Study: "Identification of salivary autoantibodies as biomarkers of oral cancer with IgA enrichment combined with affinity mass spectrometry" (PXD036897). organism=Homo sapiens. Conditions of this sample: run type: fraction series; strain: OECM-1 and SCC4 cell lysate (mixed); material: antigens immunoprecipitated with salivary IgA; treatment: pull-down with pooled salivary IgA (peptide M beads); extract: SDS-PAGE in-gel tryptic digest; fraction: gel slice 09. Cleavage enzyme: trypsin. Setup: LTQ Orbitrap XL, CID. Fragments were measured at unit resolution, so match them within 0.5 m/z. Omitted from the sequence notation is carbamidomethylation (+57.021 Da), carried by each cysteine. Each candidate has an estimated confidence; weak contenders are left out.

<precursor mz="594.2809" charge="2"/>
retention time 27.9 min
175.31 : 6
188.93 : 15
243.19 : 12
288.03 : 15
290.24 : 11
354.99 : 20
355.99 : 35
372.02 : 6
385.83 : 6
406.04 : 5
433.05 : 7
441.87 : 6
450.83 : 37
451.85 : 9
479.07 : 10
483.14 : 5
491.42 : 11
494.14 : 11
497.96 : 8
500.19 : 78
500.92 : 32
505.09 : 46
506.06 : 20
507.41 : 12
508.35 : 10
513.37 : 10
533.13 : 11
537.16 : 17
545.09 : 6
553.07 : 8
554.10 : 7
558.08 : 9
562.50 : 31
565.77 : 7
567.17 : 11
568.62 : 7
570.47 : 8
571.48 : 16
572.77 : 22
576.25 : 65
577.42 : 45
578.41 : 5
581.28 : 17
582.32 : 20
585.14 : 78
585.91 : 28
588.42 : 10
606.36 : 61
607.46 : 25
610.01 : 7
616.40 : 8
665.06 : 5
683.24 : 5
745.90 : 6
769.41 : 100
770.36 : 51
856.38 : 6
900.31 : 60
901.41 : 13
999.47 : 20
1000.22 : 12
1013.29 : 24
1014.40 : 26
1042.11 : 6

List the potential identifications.
- GMVMYTSKDR (confidence 0.99)

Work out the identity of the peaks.
175.31 (y1); 188.93 (b2); 288.03 (b3); 290.24 (y2); 450.83 (y7^2+); 500.19 (y8^2+); 505.09 (y4); 506.06 (y4 iso1); 507.41 (b9^2+); 565.77 (y9^2+); 582.32 (b5); 585.14 (prec-H2O^2+); 606.36 (y5); 607.46 (y5 iso1); 683.24 (b6); 769.41 (y6); 900.31 (y7); 901.41 (y7 iso1); 999.47 (y8); 1013.29 (b9)

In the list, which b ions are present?
b2, b3, b5, b6 and b9.

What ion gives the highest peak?
m/z 769.41, ion y6, the last 6 residues (YTSKDR), charge 1+.

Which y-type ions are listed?
y1, y2, y4, y5, y6, y7, y8 and y9.

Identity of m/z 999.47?
m/z 999.47 is identified as y8, representing the last 8 residues (VMYTSKDR), charge 1+.